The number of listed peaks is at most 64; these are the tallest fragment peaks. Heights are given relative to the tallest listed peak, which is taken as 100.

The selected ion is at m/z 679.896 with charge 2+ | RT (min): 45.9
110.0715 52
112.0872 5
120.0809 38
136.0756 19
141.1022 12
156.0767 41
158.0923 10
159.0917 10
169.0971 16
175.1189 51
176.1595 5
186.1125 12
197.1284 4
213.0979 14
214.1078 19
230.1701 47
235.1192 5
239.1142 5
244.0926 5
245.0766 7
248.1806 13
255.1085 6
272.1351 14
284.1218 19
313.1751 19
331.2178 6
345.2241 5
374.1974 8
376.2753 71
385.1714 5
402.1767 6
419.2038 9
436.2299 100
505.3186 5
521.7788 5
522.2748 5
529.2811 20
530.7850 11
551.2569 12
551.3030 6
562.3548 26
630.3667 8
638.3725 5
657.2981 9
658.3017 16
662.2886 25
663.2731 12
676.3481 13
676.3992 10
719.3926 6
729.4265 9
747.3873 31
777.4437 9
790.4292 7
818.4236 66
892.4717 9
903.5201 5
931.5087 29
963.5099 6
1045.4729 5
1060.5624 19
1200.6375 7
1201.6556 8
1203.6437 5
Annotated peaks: y1+ 175.12, y3+ 345.22, y7+ 729.43, b1+ 331.22, b4+ 630.37, y1-NH3+ 158.09, imm. R-NH3 112.09, tag ion 230.17
Rank 1: (tmt)-TLADLAAEVAR (possible, 50%) / anything else (possible, 50%)
Precursor neutral mass: 1357.777 Da

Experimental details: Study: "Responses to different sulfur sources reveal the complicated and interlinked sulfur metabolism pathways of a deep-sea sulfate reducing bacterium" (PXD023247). This one is from Oceanidesulfovibrio marinus. Digestion protease: trypsin. For these measurements the instrument was Q Exactive Plus and fragmentation was done by HCD.